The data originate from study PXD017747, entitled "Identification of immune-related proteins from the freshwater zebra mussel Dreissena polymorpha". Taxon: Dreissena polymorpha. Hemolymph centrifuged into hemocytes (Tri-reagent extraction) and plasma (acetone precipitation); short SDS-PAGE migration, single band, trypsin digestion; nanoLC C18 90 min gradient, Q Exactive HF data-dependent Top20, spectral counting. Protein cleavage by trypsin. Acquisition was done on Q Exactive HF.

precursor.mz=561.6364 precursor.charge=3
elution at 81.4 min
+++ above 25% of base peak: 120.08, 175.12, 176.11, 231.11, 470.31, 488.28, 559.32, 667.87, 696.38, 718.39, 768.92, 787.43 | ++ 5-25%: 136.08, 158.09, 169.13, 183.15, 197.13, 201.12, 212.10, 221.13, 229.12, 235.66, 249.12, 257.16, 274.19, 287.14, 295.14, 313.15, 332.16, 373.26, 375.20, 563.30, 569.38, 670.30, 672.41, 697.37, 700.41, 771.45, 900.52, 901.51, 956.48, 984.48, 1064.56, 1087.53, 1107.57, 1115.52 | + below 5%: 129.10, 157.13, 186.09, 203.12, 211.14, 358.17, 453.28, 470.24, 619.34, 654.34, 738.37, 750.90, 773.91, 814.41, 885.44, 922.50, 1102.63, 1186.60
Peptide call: VEEPNTLIDLALAER [high, 99%]
Modified residues: none; Calculated monoisotopic mass: 1681.8887 Da; Precursor mass error: -0.8 ppm; Matched intensity: 29%; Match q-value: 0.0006; Observed mass: 1681.887 Da; Stretches of unproven order: V1-E2, P4-T6, A13-E14
Fragment matches:
| m/z | ion |
|---|---|
| 175.12 | y1 |
| 375.20 | y3 |
| 488.28 | y4 |
| 559.32 | y5 |
| 672.41 | y6 |
| 787.43 | y7 |
| 900.52 | y8 |
| 229.12 | b2 |
| 358.17 | b3 |
| 670.30 | b6 |
| 158.09 | y1-NH3 |
| 287.14 | y2-NH3 |
| 201.12 | a2 |
| 295.14 | internal-PNT-H2O |
| 313.15 | internal-PNT |